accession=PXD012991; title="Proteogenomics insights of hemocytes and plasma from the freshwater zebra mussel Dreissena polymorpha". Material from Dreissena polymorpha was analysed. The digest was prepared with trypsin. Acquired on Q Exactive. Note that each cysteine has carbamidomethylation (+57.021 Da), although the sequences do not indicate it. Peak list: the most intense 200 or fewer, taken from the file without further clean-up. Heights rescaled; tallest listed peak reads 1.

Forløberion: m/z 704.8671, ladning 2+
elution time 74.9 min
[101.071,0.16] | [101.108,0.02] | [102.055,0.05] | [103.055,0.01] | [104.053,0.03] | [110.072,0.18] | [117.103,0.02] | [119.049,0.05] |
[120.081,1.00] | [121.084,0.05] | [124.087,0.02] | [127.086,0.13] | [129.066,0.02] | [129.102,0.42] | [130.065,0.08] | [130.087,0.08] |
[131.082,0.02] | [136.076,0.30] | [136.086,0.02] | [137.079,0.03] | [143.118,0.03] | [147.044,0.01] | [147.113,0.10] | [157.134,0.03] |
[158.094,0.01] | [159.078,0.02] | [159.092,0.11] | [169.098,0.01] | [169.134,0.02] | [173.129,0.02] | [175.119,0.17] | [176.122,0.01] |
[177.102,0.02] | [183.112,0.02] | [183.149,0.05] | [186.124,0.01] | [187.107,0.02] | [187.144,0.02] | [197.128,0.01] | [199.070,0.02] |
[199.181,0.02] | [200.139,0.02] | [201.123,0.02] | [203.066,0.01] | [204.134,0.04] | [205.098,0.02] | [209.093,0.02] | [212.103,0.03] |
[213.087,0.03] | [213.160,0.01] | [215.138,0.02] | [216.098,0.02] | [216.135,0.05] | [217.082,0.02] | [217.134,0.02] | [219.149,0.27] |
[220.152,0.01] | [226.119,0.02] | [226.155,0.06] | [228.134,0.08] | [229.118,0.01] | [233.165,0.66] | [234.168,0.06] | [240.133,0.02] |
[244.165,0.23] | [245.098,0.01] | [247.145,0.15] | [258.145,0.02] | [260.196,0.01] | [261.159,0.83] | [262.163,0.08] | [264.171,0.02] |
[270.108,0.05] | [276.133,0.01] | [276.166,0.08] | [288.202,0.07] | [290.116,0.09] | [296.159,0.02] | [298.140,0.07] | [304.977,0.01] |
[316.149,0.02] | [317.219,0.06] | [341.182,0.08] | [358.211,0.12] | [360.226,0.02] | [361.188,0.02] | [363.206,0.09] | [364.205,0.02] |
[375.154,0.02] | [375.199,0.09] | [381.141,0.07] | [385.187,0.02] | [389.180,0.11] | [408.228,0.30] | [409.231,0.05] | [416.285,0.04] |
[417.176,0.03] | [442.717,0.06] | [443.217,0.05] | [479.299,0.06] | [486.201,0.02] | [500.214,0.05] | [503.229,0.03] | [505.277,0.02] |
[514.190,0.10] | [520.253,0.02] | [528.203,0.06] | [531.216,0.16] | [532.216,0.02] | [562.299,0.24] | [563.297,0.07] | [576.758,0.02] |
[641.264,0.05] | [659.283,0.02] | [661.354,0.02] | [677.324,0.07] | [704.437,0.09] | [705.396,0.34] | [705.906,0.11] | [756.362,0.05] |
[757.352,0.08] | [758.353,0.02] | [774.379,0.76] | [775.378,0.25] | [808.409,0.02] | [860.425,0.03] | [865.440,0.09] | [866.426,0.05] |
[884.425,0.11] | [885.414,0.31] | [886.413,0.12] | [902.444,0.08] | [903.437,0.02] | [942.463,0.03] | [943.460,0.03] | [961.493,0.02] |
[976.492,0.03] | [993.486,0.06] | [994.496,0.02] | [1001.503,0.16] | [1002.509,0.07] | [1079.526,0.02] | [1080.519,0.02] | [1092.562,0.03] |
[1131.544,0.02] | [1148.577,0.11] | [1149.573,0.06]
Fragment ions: 101.071 [Imm-Q], 101.108 [Imm-K], 120.081 [Imm-F], 121.084 [Imm-F 13C], 129.102 [y1-H2O], 130.087 [y1-NH3], 147.113 [y1], 177.102 [internal GF-CO], 200.139 [internal VQ-CO], 205.098 [internal GF], 212.103 [internal NP], 213.087 [internal PD], 219.149 [internal FV-CO], 220.152 [internal FV-CO 13C], 226.119 [internal QP], 226.155 [y2-H2O], 228.134 [internal VQ], 233.165 [a2], 234.168 [a2 13C], 244.165 [y2], 247.145 [internal FV], 261.159 [b2], 262.163 [b2 13C], 270.108 [internal PDG], 341.182 [y3-NH3], 358.211 [y3], 360.226 [internal LFV], 408.228 [b3], 409.231 [b3 13C], 417.176 [internal PDGF], 442.717 [y8-H2O²⁺], 443.217 [y8-H2O²⁺ 13C], 505.277 [y4], 531.216 [internal PDGFN], 532.216 [internal PDGFN 13C], 562.299 [y5], 677.324 [y6], 756.362 [y7-H2O], 757.352 [y7-NH3], 758.353 [y7-NH3 13C], 774.379 [y7], 775.378 [y7 13C], 884.425 [y8-H2O], 885.414 [y8-NH3], 886.413 [y8-NH3 13C], 902.444 [y8], 1001.503 [y9], 1002.509 [y9 13C], 1131.544 [y10-NH3], 1148.577 [y10], 1149.573 [y10 13C]
ID: FLFVQPDGFNPK, 99%
Modified residues: none | Precursor error: +0.7 ppm | Backbone bonds with an ion: 10 of 11 | Stretches of unproven order: F1-L2